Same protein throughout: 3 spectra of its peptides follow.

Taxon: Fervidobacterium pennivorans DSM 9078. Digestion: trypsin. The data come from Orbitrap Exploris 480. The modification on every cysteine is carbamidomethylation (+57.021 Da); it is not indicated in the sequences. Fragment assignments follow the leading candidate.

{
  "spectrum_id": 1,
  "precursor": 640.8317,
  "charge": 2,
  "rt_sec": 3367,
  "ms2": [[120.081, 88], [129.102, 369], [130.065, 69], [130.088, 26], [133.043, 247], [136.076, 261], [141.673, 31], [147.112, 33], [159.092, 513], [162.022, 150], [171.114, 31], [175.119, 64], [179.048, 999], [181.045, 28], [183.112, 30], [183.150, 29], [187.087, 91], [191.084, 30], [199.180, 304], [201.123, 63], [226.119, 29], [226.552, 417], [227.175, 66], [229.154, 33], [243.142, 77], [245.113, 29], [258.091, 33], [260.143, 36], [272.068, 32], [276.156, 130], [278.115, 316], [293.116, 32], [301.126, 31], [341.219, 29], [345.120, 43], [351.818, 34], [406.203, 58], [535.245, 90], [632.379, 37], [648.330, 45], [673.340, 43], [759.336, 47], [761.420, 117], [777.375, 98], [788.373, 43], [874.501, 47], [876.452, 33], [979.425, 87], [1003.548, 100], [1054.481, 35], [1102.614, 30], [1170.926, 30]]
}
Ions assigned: y1 = 179.048, y2 = 278.115, y8 = 1054.481, b2 = 227.175, b3 = 341.219, b5 = 632.379, b6 = 761.420, b7 = 874.501, b8 = 1003.548, b9 = 1102.614, a2 = 199.180, immonium C(cam) = 133.043, immonium Y = 136.076
Sequences that fit:
- LINKYEIEVC, probability 99%

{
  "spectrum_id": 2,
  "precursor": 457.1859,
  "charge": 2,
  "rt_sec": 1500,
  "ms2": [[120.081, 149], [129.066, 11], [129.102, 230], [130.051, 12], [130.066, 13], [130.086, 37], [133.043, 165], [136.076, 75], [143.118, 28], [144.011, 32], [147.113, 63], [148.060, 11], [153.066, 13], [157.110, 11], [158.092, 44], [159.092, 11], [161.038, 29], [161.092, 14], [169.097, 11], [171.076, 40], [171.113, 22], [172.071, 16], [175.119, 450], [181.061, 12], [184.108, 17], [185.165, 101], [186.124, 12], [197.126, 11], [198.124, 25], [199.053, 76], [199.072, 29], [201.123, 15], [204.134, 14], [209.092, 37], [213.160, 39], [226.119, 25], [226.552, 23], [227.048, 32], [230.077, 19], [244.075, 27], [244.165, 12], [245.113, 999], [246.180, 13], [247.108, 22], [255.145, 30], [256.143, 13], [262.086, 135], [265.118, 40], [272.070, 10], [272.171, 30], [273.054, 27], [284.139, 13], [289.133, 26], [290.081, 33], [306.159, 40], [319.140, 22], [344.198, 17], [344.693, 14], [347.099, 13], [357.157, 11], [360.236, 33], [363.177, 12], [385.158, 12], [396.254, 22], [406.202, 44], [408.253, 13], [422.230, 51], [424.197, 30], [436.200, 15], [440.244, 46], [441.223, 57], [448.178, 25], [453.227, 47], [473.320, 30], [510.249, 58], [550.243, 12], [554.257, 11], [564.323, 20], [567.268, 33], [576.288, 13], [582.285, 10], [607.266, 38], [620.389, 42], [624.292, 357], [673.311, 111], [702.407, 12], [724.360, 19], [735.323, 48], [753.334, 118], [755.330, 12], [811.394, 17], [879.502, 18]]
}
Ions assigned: y1 = 175.119, y2 = 306.159, y3 = 453.227, y4 = 567.268, y4++ = 284.139, y5 = 624.292, y6 = 753.334, b2 = 290.081, b3 = 347.099, y1-H2O = 157.110, y1-NH3 = 158.092, y2-NH3 = 289.133, y3-NH3 = 436.200, y4-NH3 = 550.243, y5-NH3 = 607.266, y6-H2O = 735.323, b2-H2O = 272.070, a1 = 133.043, a2 = 262.086, precursor-H2O++ = 448.178, int(GNF) = 319.140, immonium F = 120.081
Sequences that fit:
- CEGNFMR, probability 99%

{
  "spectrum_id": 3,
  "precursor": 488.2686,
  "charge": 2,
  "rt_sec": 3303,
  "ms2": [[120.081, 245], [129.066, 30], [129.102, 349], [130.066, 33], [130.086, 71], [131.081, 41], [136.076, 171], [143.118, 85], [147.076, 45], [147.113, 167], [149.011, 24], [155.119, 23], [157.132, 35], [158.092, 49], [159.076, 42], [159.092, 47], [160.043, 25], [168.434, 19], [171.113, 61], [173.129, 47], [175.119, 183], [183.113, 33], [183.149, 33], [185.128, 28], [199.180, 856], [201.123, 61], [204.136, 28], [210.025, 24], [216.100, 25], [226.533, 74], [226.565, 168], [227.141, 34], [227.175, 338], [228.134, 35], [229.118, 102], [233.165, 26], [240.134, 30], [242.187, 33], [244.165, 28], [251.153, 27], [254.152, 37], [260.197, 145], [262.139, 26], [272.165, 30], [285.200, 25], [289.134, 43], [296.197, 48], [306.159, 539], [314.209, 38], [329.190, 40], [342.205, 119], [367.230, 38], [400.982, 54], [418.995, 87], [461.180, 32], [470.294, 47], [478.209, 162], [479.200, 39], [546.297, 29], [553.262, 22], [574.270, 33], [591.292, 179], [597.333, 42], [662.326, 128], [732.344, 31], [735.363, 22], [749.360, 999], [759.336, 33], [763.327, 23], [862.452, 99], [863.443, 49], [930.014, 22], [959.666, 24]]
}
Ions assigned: y1 = 175.119, y2 = 306.159, y4 = 478.209, y5 = 591.292, y6 = 662.326, y7 = 749.360, y8 = 862.452, b2 = 227.175, b3 = 314.209, y1-NH3 = 158.092, y2-NH3 = 289.134, y4-NH3 = 461.180, y5-NH3 = 574.270, y7-NH3 = 732.344, b3-H2O = 296.197, b4-H2O = 367.230, a2 = 199.180, int(SA-CO) = 131.081, int(IG-CO) = 143.118, int(AI-CO) = 157.132, int(SA) = 159.076, int(IG) = 171.113, int(LS-CO) = 173.129, int(LS-H2O) = 183.113, int(AI) = 185.128, int(LS) = 201.123
Sequences that fit:
- LLSAIGDMR, probability 99%

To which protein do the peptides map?
GAF domain-containing protein (Ferpe_1826, H9UED4).

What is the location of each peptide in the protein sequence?
LLSAIGDMR (132-140), CEGNFMR (197-203), LINKYEIEVC (394-403).

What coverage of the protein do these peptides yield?
The protein has 403 residues and they cover 26 of them (6%).